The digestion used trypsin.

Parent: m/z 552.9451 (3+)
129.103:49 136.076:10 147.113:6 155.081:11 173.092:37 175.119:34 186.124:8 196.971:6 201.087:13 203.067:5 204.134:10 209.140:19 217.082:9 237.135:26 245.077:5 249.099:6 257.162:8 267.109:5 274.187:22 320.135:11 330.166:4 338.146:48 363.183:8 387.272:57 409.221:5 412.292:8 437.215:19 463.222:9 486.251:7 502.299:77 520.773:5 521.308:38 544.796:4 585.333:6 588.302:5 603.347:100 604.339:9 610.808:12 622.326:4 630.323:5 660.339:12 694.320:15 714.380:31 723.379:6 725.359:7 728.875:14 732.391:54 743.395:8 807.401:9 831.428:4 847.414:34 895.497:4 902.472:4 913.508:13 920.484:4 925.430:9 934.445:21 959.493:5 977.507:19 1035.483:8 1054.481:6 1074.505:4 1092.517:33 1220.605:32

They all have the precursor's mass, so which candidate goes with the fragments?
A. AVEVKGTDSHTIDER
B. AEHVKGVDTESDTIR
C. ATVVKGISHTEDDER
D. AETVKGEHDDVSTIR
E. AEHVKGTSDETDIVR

E
b and y ions with a match: 1 for A, 11 for B, 2 for C, 3 for D and 22 for E.

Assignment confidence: confident, 99%
Fragment annotation:
173.092	a2
175.119	y1
186.124	int KG
201.087	b2
203.067	int SD
209.140	int HV-28
217.082	int TD
237.135	int HV
245.077	int DE
249.099	int EH-18
257.162	y2-17
267.109	int EH
274.187	y2
320.135	b3-18
330.166	int TDI
338.146	b3
387.272	y3
409.221	a4
437.215	b4
463.222	b9^2
486.251	y13^3
502.299	y4
585.333	y5-18
603.347	y5
610.808	y11^2
622.326	b6
660.339	y12^2
714.380	y6-18
723.379	b7
728.875	y13^2
732.391	y6
847.414	y7
925.430	b9
934.445	y8
1035.483	y9
1054.481	b10
1074.505	y10-18
1092.517	y10
1220.605	y11